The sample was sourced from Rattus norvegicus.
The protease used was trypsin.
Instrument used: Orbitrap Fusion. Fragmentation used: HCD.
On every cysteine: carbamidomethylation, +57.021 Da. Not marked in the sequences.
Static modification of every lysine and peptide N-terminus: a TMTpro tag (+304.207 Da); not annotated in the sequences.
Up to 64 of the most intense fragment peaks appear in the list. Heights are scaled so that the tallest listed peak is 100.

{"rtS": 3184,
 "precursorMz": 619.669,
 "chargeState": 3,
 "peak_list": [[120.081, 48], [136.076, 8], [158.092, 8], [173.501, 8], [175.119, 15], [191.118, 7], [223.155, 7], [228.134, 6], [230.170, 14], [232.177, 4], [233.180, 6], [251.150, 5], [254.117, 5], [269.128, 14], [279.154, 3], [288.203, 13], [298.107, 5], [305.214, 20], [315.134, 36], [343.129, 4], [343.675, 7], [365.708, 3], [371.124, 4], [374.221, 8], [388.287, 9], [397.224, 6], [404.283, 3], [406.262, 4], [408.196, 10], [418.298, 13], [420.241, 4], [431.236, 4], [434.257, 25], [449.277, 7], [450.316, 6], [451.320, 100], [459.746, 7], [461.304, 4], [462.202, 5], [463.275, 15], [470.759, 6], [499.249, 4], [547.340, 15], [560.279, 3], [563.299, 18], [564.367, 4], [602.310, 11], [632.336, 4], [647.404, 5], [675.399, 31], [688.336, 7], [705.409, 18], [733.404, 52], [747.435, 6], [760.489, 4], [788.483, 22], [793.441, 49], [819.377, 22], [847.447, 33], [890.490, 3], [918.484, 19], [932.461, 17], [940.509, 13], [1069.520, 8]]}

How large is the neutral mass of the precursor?
Taking the proton mass 1.00728 off the m/z and then multiplying by 3 gives 1855.985 Da.

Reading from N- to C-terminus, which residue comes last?
Arginine, R.

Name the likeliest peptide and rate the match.
LEQLHIMQEQQR (high, 99%)

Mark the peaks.
y1-NH3 158.092
y1 175.119
cleaved tag 305.214
b1 418.298
y3 431.236
b5^2 463.275
b2 547.340
y4 560.279
a3 647.404
b3 675.399
y5 688.336
a4 760.489
b4 788.483
y6 819.377
y7 932.461
y8 1069.520

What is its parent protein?
SCY1-like protein 2 (Scyl2, A0A0G2JVC2), residues 614 to 625.

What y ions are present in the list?
y1, y3, y4, y5, y6, y7 and y8.